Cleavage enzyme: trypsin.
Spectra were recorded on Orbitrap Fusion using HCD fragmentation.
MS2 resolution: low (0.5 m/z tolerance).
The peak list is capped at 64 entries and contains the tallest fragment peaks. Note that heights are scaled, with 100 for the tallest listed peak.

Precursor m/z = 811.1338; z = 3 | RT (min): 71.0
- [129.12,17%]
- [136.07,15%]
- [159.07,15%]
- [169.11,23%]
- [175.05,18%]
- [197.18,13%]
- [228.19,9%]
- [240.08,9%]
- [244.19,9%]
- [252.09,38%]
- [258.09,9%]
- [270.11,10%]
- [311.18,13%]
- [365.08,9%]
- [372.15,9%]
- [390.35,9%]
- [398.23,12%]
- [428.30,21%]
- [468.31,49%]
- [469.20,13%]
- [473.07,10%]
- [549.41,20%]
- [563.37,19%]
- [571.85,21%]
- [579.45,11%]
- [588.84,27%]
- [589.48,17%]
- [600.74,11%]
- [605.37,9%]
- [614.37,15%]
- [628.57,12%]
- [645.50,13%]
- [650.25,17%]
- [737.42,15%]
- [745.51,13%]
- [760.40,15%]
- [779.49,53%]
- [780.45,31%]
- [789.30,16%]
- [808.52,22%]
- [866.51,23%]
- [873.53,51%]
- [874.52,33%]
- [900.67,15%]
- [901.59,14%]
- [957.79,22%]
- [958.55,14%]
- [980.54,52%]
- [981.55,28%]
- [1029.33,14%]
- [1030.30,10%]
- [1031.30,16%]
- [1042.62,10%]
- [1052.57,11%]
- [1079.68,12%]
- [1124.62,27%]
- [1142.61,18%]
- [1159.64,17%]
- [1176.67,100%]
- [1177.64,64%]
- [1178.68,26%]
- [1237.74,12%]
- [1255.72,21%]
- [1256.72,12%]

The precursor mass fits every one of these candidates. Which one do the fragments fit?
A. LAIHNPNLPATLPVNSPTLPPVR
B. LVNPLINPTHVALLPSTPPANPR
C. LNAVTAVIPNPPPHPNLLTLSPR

Candidate A, LAIHNPNLPATLPVNSPTLPPVR.

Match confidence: confident, 99%
Peak annotations:
- 175.05: y1
- 468.31: y4
- 779.49: y7
- 390.35: y7++
- 866.51: y8
- 980.54: y9
- 1176.67: y11
- 588.84: y11++
- 645.50: y12++
- 549.41: b5
- 760.40: b7
- 873.53: b8
- 1142.61: b11
- 571.85: b11++
- 1255.72: b12
- 628.57: b12++
- 1031.30: b20++
- 1237.74: b12-H2O
- 1079.68: y10 or b21++
- 1124.62: b11-H2O or y21++
- 1159.64: y22++ or y11-NH3
- 469.20: y4 M+1
- 780.45: y7 M+1
- 874.52: b8 M+1
- 981.55: y9 M+1
- 1177.64: y11 M+1
- 1256.72: b12 M+1